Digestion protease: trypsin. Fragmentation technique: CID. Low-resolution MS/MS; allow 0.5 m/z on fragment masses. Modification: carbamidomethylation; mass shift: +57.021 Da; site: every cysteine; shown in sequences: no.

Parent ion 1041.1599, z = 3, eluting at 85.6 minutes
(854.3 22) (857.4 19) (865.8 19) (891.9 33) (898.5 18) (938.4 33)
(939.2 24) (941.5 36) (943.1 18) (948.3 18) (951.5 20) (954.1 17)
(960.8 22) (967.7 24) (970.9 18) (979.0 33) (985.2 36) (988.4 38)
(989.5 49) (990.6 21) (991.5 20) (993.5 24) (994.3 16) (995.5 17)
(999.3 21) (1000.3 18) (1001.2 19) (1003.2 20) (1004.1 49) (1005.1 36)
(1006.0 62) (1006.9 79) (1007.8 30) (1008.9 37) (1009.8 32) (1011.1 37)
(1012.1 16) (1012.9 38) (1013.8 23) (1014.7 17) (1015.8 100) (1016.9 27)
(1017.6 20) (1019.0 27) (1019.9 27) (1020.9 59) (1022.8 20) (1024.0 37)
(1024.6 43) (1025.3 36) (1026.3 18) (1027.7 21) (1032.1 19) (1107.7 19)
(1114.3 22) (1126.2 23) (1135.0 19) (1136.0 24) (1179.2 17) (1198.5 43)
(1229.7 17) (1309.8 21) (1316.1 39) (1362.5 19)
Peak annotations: no ion series assigned
Top hit: not identified